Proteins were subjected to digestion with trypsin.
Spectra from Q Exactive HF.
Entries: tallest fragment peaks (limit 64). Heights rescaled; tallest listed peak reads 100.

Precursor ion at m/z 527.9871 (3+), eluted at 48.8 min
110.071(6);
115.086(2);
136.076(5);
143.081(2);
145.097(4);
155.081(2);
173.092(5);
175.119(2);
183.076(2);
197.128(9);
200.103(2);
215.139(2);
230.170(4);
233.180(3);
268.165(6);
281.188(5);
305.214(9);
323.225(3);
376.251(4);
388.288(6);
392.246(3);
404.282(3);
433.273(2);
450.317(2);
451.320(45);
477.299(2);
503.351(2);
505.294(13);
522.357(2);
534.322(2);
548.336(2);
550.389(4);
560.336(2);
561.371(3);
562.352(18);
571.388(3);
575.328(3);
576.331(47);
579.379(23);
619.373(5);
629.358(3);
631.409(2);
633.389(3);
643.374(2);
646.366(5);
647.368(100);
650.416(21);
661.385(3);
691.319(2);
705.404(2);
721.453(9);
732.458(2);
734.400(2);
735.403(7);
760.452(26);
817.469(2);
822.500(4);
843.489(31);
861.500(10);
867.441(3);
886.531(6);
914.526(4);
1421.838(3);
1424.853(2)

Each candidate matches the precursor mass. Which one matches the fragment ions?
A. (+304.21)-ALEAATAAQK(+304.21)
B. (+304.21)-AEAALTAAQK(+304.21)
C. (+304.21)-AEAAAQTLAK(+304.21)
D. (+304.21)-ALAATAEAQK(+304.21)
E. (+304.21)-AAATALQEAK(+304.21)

(+304.21)-AEAALTAAQK(+304.21), option B. In terms of matched b and y ions, the counts are 8 for A, 11 for B, 6 for C, 6 for D and 4 for E.

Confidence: 99%
Peak identities: 451.320 [y1+], 579.379 [y2+], 650.416 [y3+], 721.453 [y4+], 822.500 [y5+], 376.251 [b1+], 505.294 [b2+], 576.331 [b3+], 647.368 [b4+], 760.452 [b5+], 861.500 [b6+], 561.371 [y2-H2O+], 562.352 [y2-NH3+], 633.389 [y3-NH3+], 629.358 [b4-H2O+], 843.489 [b6-H2O+], 914.526 [b7-H2O+], 477.299 [a2+], 548.336 [a3+], 619.373 [a4+], 732.458 [a5+], 115.086 [internal-AA-CO], 143.081 [internal-AA], 145.097 [internal-TA-CO], 155.081 [internal-TA-H2O], 173.092 [internal-TA], 197.128 [internal-LT-H2O], 200.103 [internal-AQ], 215.139 [internal-LT], 305.214 [cleaved tag]